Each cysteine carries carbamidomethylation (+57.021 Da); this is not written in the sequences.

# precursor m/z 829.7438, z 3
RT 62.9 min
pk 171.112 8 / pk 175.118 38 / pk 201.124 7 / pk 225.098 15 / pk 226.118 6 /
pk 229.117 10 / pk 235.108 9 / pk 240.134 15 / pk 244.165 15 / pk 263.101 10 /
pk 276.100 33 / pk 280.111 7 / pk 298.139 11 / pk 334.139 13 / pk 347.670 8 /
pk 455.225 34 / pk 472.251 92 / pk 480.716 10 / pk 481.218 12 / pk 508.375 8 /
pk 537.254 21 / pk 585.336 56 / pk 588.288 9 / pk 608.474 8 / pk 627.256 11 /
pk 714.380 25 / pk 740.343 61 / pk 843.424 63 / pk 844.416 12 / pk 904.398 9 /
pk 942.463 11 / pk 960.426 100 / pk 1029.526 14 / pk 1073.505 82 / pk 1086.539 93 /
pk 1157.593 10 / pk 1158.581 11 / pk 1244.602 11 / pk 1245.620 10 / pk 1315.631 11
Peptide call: HSLCELYGIVASAGSVEELPAER
Confidence: 0.99
Other possibilities: nothing close
Modifications: only the fixed ones; Elemental formula: C107H171N29O37S; Theoretical neutral mass: 2486.2111 Da; Mass error: -0.6 ppm; Matched intensity: 80%; Backbone bonds with an ion: 15 of 22; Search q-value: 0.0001; Source protein: Perilipin-4 (PLIN4, Q96Q06); Position in protein: 1307-1329; Precursor neutral mass: 2486.210 Da; Residues whose order the peaks leave open: H1-S2, L3-E5, Y7-G8, S15-V16, P20-E22
Ion assignments:
- y1, 175.118
- y4, 472.251
- y5, 585.336
- y6, 714.380
- y7, 843.424
- y9, 1029.526
- y10, 1086.539
- y11, 1157.593
- y12, 1244.602
- y13, 1315.631
- b2, 225.098
- b5, 627.256
- b6, 740.343
- b8, 960.426
- b8(2+), 480.716
- b9, 1073.505
- b9(2+), 537.254
- y4-NH3, 455.225
- internal GI, 171.112
- internal SL, 201.124
- internal VE, 229.117
- internal PAE, 298.139
- b8(2+) M+1, 481.218

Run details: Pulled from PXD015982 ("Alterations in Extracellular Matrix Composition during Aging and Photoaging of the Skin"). The biological source of the sample is Homo sapiens. Conditions of this sample: material: skin, hip; extract: cellular fraction (NaCl/CHAPS). Protein cleavage by trypsin. Note that the instrument was LTQ Orbitrap Velos.